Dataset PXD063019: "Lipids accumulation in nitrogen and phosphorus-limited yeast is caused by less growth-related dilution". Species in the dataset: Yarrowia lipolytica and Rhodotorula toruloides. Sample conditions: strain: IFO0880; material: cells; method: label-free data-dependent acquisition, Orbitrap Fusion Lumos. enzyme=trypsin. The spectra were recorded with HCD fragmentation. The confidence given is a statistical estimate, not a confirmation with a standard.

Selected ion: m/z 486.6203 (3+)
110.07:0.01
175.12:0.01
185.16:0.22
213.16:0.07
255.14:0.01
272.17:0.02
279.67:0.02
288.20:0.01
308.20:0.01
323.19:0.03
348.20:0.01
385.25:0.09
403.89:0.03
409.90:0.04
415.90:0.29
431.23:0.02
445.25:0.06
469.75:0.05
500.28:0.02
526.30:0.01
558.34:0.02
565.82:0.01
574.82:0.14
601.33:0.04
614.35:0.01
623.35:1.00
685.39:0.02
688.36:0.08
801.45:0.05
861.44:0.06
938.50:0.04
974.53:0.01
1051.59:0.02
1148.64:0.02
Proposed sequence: VLPPLHLSTDLPR (confidence 0.99)
Molecular formula: C67H112N18O18
Mass error: -0.8 ppm
Explained intensity: 91%
Backbone bonds with an ion: 11 of 12
Residues whose order the peaks leave open: V1-L2
Peak assignments: 110.07 = imm H | 175.12 = y1 | 185.16 = a2 | 213.16 = b2 | 255.14 = y2-NH3 | 272.17 = y2 | 308.20 = int(LPP) | 348.20 = int(PLH) | 385.25 = y3 | 415.90 = y11^3 | 445.25 = int(PPLH) | 469.75 = y8^2 | 500.28 = y4 | 526.30 = y9^2 | 558.34 = int(PPLHL) | 565.82 = y10-H2O^2 | 574.82 = y10^2 | 601.33 = y5 | 614.35 = y11-H2O^2 | 623.35 = y11^2 | 688.36 = y6 | 801.45 = y7 | 938.50 = y8 | 1051.59 = y9 | 1148.64 = y10